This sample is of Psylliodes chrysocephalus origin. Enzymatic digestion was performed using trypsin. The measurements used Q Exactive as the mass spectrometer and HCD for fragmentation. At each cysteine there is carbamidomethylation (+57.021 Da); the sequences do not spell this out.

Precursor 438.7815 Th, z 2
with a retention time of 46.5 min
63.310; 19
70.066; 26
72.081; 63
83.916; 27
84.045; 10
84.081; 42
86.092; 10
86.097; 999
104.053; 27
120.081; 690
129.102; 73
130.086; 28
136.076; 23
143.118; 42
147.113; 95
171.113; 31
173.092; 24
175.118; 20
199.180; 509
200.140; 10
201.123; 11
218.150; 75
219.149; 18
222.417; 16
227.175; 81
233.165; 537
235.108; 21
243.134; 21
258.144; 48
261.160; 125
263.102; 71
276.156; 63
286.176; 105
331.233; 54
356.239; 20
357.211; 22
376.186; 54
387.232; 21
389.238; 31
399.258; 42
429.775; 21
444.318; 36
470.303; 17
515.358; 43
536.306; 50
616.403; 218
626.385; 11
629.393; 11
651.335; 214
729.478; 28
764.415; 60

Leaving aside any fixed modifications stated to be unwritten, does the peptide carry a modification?
No modifications to list.

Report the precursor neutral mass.
First m/z − 1.00728, then × 2: 875.548 Da.

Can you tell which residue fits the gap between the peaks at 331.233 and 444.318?
Taking the difference yields 113.085, in agreement with leucine or isoleucine (L/I), residue mass 113.084.

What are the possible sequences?
FLTALLAK
Confidence in the match: 0.99

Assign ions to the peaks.
ion	m/z
immonium K-NH3	84.08
immonium L/I	86.10
immonium F	120.08
y1-H2O	129.10
y1-NH3	130.09
y1	147.11
int TA	173.09
y2-H2O	200.14
y2-NH3	201.12
y2	218.15
a2	233.17
b2	261.16
int LTA	286.18
y3	331.23
y7-H2O++	356.24
int LTAL	399.26
parent-H2O++	429.78
y4	444.32
y5	515.36
y6	616.40
y7	729.48
Likely co-fragmented peptide: LIDFLEK/2 at m/z 439.26, with b2 227.18, y2 276.16, y3 389.24, y4 536.31, y5 651.34, y6 764.42